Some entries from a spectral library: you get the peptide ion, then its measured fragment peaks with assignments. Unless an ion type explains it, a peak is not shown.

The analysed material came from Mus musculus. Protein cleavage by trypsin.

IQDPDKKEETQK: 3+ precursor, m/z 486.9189
551.789, 100 <y9²⁺>
129.102, 78 <y1-H2O>
372.700, 59 <y6-H2O²⁺>
147.113, 42 <y1>
664.819, 40 <y11-NH3²⁺>
609.303, 28 <y10²⁺>
130.087, 24 <y1-NH3>
445.751, 19 <y7²⁺>
673.318, 18 <y11²⁺>
762.383, 16 <y6>
242.146, 16 <b2>
244.090, 15 <internal QD>
634.292, 15 <y5>
664.317, 15 <y11-H2O²⁺>
542.773, 12 <y9-H2O²⁺>
258.142, 12 <y2-NH3>
1102.547, 10 <y9>
101.071, 9 <Imm-Q>
213.084, 9 <internal DP>
341.178, 9 <internal PDK>
376.215, 8 <y3>
505.259, 8 <y4>
357.174, 8 <b3>
225.121, 8 <b2-NH3>
102.055, 8 <Imm-E>
600.785, 7 <y10-NH3²⁺>
469.238, 6 <b8-NH3²⁺>
185.090, 6 <internal DP-CO>
Match confidence: 99%

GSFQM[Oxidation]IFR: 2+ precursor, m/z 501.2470
120.081, 100 <Imm-F>
646.367, 31 <y5-CH4SO>
175.119, 30 <y1>
518.308, 27 <y4-CH4SO>
582.306, 26 <y4>
710.364, 24 <y5>
322.187, 20 <y2>
435.271, 18 <y3>
793.435, 13 <y6-CH4SO>
207.113, 11 <internal SF-CO>
693.338, 10 <y5-NH3>
276.134, 9 <internal FQ>
274.118, 9 <b3-H2O>
101.071, 7 <Imm-Q>
117.066, 6 <a2>
145.061, 6 <b2>
857.438, 5 <y6>
429.221, 5 <y6²⁺>
305.161, 4 <y2-NH3>
235.107, 3 <internal SF>
158.092, 3 <y1-NH3>
402.176, 2 <b4-H2O>
112.087, 2 <Imm-R-NH3>
Match confidence: 99%

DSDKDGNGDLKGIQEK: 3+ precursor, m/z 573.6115
129.102, 100 <y1-H2O>
408.252, 29 <y7²⁺>
147.113, 26 <y1>
702.411, 20 <y6>
175.071, 16 <a2>
637.323, 16 <y12²⁺>
130.086, 15 <y1-NH3>
351.711, 14 <y6²⁺>
276.155, 11 <y2>
567.938, 10 <prec-NH3³⁺>
535.269, 10 <y15³⁺>
579.808, 9 <y11²⁺>
203.066, 9 <b2>
258.144, 8 <y2-H2O>
387.188, 8 <y3-NH3>
701.372, 8 <y13²⁺>
404.214, 7 <y3>
567.606, 7 <prec-H2O³⁺>
561.214, 6 <b5>
343.198, 6 <y6-NH3²⁺>
185.055, 6 <b2-H2O>
386.203, 6 <y3-H2O>
759.386, 5 <y14²⁺+i>
815.497, 5 <y7>
1017.413, 5 <b10>
242.186, 5 <internal LK>
244.128, 5 <internal DK>
758.884, 5 <y14²⁺>
299.170, 5 <internal GIQ>
887.305, 5 <b9-NH3>
789.300, 5 <b8>
300.081, 5 <b3-H2O>
517.302, 5 <y4>
143.118, 5 <internal GI-CO>
102.055, 4 <Imm-E>
101.071, 4 <Imm-Q>
467.915, 4 <y13³⁺>
258.108, 3 <internal QE>
618.239, 3 <b6>
750.369, 3 <y14-NH3²⁺>
1000.390, 3 <b10-NH3>
601.767, 3 <b12²⁺>
543.205, 3 <b5-H2O>
732.281, 3 <b7>
628.812, 3 <y12-NH3²⁺>
171.112, 3 <internal GI>
359.156, 3 <internal DKD>
Match confidence: 99%

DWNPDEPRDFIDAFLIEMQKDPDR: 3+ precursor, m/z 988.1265
387.198, 100 <y3>
175.119, 36 <y1>
120.081, 35 <Imm-F>
1018.465, 28 <y8>
274.118, 27 <a2>
1131.544, 23 <y9>
889.417, 21 <y7>
786.846, 15 <b13²⁺+i>
630.321, 14 <y5>
758.381, 13 <y6>
502.226, 12 <y4>
1244.630, 10 <y10>
284.103, 9 <b2-H2O>
416.157, 8 <b3>
786.338, 8 <b13²⁺>
159.091, 8 <Imm-W>
860.373, 8 <b14²⁺+i>
1571.666, 6 <b13>
1274.100, 5 <y21²⁺>
342.129, 5 <internal PDE>
213.087, 5 <internal PD>
1462.726, 5 <y12>
243.134, 5 <internal IE>
101.071, 5 <Imm-Q>
859.879, 5 <b14²⁺>
623.313, 5 <y10²⁺+i>
622.814, 5 <y10²⁺>
509.734, 5 <y8²⁺>
Match confidence: 99%

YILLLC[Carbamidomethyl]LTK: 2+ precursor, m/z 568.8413
136.076, 100 <Imm-Y>
249.160, 95 <a2>
860.526, 71 <y7>
277.155, 36 <b2>
634.360, 30 <y5>
747.444, 28 <y6>
521.275, 19 <y4>
387.206, 16 <internal LLC[Carbamidomethyl]>
129.102, 15 <y1-H2O>
199.180, 12 <internal IL-CO>
227.174, 12 <internal IL>
500.288, 11 <internal LLLC[Carbamidomethyl]>
147.113, 8 <y1>
215.139, 7 <internal LT>
248.161, 6 <y2>
274.121, 6 <internal LC[Carbamidomethyl]>
361.241, 6 <y3>
390.240, 5 <b3>
130.086, 5 <y1-NH3>
133.043, 4 <Imm-C(cam)>
246.128, 4 <internal LC[Carbamidomethyl]-CO>
Match confidence: 99%